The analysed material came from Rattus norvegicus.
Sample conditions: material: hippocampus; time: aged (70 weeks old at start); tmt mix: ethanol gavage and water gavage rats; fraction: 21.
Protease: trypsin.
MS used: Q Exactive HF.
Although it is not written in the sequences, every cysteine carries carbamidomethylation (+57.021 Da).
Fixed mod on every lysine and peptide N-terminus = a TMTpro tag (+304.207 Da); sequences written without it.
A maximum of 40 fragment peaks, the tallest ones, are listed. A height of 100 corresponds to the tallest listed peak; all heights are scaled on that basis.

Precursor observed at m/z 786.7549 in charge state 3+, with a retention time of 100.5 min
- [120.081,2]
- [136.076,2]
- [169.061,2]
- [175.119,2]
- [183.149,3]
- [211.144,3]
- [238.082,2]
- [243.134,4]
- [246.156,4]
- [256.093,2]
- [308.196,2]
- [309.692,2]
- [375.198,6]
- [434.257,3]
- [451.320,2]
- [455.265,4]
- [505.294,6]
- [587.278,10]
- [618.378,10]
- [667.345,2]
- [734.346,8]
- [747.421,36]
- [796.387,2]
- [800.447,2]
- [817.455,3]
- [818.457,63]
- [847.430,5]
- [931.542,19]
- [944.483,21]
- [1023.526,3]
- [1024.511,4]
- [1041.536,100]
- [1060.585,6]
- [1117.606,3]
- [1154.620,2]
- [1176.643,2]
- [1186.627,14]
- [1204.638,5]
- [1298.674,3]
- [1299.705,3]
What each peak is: {"175.12": "y1 +R", "246.16": "y2 +A", "375.20": "y3 +E", "587.28": "y5 +PD", "734.35": "y6 +F", "847.43": "y7 +L", "944.48": "y8 +P", "1041.54": "y9 +P", "1154.62": "y10 +L", "1298.67": "y12 +GS", "434.26": "b1 +E", "505.29": "b2 +A", "618.38": "b3 +L", "747.42": "b4 +E", "818.46": "b5 +A", "931.54": "b6 +L", "1060.59": "b7 +E", "1117.61": "b8 +G", "1204.64": "b9 +S", "1023.53": "y9-H2O", "1024.51": "y9-NH3", "800.45": "b5-H2O", "1186.63": "b9-H2O", "1299.71": "b10-H2O", "1176.64": "a9", "183.15": "int LP-CO", "211.14": "int LP", "243.13": "int LE", "308.20": "int LPP", "455.27": "int PPLF", "667.35": "int PPLFPD", "120.08": "imm F"}
Best match: EALEALEGSLPPLFPDEAR (prob. 0.99)
Modified residues: only the fixed ones
Chemical formula: C100[13C]7H169N23[15N]2O34
Explained intensity: 95%
Backbone bonds with an ion: 17 of 18
Precursor neutral mass: 2357.243 Da
Order not fixed by the main ion series: P15-D16